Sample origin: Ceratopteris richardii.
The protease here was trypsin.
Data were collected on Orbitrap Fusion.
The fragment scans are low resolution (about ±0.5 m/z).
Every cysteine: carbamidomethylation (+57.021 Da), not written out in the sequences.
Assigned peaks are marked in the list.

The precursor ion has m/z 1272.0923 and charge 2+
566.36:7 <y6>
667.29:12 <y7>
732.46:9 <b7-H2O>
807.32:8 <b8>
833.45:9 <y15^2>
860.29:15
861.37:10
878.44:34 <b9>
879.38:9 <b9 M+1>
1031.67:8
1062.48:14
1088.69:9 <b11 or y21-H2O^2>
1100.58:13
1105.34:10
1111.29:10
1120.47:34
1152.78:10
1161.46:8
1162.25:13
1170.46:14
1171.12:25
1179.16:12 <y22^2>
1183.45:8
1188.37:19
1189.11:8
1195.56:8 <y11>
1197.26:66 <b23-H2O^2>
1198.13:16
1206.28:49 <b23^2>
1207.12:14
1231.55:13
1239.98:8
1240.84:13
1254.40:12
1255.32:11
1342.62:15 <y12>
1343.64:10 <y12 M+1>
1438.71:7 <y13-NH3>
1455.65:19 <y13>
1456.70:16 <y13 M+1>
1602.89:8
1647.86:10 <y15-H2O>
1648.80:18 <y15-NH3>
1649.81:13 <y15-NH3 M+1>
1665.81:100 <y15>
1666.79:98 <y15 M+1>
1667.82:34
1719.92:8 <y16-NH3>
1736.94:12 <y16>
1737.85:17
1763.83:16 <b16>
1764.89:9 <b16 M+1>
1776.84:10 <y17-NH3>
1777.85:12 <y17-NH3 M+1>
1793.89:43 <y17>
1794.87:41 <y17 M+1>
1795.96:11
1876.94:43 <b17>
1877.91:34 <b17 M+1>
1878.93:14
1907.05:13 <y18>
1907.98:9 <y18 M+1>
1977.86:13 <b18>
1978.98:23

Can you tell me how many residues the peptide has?
It contains 24 residues.

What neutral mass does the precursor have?
Using (m/z − 1.00728) × 2, the mass is 2542.170 Da.

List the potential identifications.
1. ADYASELGAPIIM(+15.99)HDYLTGGFTAN - very high, 99%

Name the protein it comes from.
Ribulose bisphosphate carboxylase large chain (rbcL, A0A097A054), residues 254 to 277 (shared; other genes: 6).

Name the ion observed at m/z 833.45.
That's y15^2 at m/z 833.45, in other words the last 15 residues (PIIMHDYLTGGFTAN), charge 2+.

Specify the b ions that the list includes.
b8, b9, b16, b17, b18 and b23.